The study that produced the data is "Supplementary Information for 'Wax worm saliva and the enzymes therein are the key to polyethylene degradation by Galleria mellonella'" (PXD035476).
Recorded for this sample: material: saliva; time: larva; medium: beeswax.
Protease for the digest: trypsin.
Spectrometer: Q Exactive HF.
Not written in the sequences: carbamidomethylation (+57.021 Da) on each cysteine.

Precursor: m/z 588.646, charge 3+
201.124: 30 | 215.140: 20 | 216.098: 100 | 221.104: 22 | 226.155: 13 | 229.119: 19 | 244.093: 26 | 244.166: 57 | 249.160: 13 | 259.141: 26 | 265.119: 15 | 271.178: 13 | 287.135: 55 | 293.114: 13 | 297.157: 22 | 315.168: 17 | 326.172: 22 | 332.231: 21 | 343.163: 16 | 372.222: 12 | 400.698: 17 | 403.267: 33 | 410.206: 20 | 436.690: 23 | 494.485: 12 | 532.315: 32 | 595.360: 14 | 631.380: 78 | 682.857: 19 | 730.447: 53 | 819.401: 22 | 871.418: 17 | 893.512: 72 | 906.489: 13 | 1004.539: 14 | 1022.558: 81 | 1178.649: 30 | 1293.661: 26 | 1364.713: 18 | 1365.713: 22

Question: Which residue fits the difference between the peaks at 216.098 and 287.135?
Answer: Taking the difference yields 71.037, in agreement with alanine (A), residue mass 71.037.

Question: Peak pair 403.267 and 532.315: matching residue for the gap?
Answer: The gap equals 129.048 and corresponds to glutamate (E), which has a residue mass of 129.043.

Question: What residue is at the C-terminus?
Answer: It is lysine (K).

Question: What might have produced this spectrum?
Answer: TGGAIADGVEYVVEAGKK (near certain, 99%)

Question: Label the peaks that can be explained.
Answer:
- internal-VE-28, 201.124
- b3, 216.098
- internal-VE, 229.119
- internal-ADG, 244.093
- a4, 259.141
- internal-EY-28, 265.119
- b4, 287.135
- internal-EY, 293.114
- y3, 332.231
- internal-ADGV, 343.163
- y4, 403.267
- y5, 532.315
- y6, 631.380
- y13^2+, 682.857
- y7, 730.447
- b10, 871.418
- y8, 893.512
- y9-18, 1004.539
- y9, 1022.558
- y11, 1178.649
- y12, 1293.661
- y13, 1364.713
- y13 M+1, 1365.713

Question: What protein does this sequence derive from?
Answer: Apolipoprotein D-like (LOC113510478, A0A6J1W9L8), residues 219 to 236.